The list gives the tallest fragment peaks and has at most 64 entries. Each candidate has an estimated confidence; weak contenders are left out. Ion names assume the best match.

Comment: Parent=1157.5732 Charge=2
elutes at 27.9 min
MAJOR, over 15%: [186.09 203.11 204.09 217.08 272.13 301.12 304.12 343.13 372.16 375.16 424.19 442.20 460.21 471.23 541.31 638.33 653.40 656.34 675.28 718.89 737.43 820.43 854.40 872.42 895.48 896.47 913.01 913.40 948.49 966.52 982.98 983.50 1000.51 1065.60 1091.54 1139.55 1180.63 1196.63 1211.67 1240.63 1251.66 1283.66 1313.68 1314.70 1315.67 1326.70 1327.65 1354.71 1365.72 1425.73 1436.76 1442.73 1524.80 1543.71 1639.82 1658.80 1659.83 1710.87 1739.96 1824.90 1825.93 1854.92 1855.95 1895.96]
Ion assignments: 203.11 y(2) +SP | 1442.73 y(15) | 1658.80 y(17) +SE | 1854.92 y(19) +PV | 272.13 b(3) +VGD | 460.21 b(5) +ST | 656.34 b(7) +PV | 872.42 b(9) +SE | 1000.51 b(10) +K | 1196.63 b(12) +PV | 1283.66 b(13) +S | 1354.71 b(14) +A | 1425.73 b(15) +A | 1524.80 b(16) +V | 1639.82 b(17) +D | 820.43 b(17)²⁺ | 1710.87 b(18) +A | 1824.90 b(19) +N | 1895.96 b(20) +A | 948.49 b(20)²⁺ | 442.20 b(5)-H2O | 638.33 b(7)-H2O | 854.40 b(9)-H2O | 982.98 b(21)-H2O²⁺ | 983.50 b(21)-NH3²⁺ | 1091.54 b(23)-NH3²⁺ | 1326.70 a(14) | 186.09 internal AN | 217.08 internal SE | 304.12 internal DST | 372.16 internal DANA
Peptide call: VGDSTPVSEKPVSAAVDANASESP
Match confidence: secure
Mods: none | Chemical formula: C96H156N26O40 | Calculated mass: 2313.0972 Da | Precursor error: +15.0 ppm | Bond coverage: 15 of 23 | Protein: Golgi reassembly-stacking protein 2 (GORASP2, Q9H8Y8) | Location: 429-452 | Neutral mass: 2313.132 Da

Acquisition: The sample under study is from Homo sapiens. Sample conditions: strain: HK-2; material: cells; treatment: sodium oxalate. Digestion protease: trypsin. The peptide ions were fragmented by HCD; the mass spectrometer was Q Exactive.